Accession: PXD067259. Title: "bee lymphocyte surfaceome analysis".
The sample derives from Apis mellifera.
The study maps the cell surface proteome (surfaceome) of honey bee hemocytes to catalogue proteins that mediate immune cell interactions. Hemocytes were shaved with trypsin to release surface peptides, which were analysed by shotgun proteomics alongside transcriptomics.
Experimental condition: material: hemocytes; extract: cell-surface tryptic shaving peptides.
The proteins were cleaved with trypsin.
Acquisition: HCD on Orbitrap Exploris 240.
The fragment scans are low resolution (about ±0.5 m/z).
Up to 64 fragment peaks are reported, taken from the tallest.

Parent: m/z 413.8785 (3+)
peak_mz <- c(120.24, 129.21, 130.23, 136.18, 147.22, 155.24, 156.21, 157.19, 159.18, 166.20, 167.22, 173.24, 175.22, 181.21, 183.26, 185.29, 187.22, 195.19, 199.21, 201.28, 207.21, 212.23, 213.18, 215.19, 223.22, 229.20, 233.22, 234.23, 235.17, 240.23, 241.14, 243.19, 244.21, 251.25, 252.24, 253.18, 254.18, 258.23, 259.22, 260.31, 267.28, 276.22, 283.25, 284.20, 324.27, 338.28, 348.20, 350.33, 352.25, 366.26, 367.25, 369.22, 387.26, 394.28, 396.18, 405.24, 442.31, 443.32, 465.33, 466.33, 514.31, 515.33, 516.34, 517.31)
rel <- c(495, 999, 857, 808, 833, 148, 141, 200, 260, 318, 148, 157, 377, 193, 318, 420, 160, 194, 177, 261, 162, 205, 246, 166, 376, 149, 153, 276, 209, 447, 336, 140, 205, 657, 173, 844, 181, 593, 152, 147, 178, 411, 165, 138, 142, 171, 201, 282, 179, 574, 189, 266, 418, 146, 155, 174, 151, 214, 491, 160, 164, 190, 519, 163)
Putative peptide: VLHDLEQEEK
Certainty: 99%
Runners-up: none found
Modified residues: none
Explained intensity: 22%
Bonds covered: 6 of 9
Order not shown by the fragments: V1-L2, L5-Q7
Assigned peaks: 129.21 y1-H2O | 147.22 y1 | 185.29 a2 | 213.18 b2 | 276.22 y2 | 350.33 b3 | 405.24 y3 | 465.33 b4 | 466.33 b4 iso1 | 514.31 y8++